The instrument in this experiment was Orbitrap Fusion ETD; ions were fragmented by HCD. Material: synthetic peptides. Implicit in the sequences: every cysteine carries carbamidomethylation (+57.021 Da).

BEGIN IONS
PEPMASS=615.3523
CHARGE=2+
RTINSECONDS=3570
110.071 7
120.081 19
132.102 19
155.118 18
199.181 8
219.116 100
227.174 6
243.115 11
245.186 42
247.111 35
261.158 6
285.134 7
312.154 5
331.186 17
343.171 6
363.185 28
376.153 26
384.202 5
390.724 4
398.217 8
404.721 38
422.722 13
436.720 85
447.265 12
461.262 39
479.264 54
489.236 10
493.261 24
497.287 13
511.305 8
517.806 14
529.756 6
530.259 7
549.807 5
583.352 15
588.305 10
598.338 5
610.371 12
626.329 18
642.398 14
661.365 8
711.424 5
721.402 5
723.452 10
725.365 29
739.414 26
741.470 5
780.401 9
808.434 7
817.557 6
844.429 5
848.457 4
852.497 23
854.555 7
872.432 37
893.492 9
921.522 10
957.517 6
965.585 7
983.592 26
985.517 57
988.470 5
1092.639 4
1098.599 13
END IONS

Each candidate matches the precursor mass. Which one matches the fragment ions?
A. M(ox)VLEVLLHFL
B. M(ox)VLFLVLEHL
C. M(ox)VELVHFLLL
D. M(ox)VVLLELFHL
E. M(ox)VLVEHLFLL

Option: C; peptide: M(ox)VELVHFLLL.

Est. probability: 99%
Assigned peaks: 110.071: imm(H), 120.081: imm(F), 132.102: y1, 219.116: a2, 227.174: y2-H2O, 245.186: y2, 247.111: b2, 261.158: int FL, 285.134: int HF, 312.154: b3-CH4SO, 363.185: b6^2, 376.153: b3, 384.202: int VHF, 398.217: int HFL, 436.720: b7^2, 479.264: int ELVH, 489.236: b4, 493.261: b8^2, 497.287: int LVHF, 511.305: int HFLL, 549.807: b9^2, 583.352: prec-CH4SO^2, 588.305: b5, 642.398: y5, 661.365: b6-CH4SO, 725.365: b6, 741.470: y6, 808.434: b7-CH4SO, 844.429: a7, 854.555: y7, 872.432: b7, 921.522: b8-CH4SO, 957.517: a8, 965.585: y8-H2O, 983.592: y8, 985.517: b8, 1098.599: b9